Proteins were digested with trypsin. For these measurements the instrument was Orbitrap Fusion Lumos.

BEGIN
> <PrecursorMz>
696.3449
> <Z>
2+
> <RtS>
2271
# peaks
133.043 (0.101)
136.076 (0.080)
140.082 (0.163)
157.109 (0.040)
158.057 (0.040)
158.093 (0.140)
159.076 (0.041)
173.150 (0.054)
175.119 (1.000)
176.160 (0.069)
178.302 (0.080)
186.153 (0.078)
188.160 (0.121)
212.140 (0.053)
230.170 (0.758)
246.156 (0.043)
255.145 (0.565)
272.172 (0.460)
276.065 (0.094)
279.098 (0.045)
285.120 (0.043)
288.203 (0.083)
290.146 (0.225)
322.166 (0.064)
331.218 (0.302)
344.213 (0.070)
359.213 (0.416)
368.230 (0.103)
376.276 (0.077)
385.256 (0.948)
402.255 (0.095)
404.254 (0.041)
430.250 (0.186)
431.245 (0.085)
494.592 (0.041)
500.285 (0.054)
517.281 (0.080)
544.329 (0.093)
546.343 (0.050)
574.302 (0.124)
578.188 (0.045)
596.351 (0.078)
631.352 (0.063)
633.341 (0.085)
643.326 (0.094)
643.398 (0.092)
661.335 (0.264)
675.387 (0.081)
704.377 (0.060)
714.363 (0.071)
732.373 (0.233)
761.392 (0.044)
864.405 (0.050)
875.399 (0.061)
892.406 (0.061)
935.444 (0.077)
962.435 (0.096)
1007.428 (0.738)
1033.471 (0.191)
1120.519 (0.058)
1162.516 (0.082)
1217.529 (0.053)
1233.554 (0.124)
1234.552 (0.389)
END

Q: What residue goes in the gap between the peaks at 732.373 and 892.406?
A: Spacing 160.033 -> cysteine (C) with carbamidomethylation, residue mass 160.031.

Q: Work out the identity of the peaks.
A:
175.119: y1 +R
272.172: y2 +P
385.256: y3 +L
500.285: y4 +D
875.399: y8
962.435: y9 +S
1033.471: y10 +A
359.213: b1 +(+229.16)-E
430.250: b2 +A
517.281: b3 +S
574.302: b4 +G
661.335: b5 +S
732.373: b6 +A
892.406: b7 +C(+57.02)
1007.428: b8 +D
1120.519: b9 +L
157.109: y1-H2O
158.093: y1-NH3
255.145: y2-NH3
368.230: y3-NH3
643.326: b5-H2O
714.363: b6-H2O
331.218: a1
402.255: a2
633.341: a5
704.377: a6
864.405: a7
159.076: internal-AS
276.065: internal-C(+57.02)D
133.043: imm. C(cam)
230.170: tag ion

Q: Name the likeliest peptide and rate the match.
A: (+229.16)-EASGSAC(+57.02)DLPR
Confidence: secure, 99%

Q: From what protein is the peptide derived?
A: 2-aminoethanethiol dioxygenase (Ado, Q6PDY2), residues 219 to 229.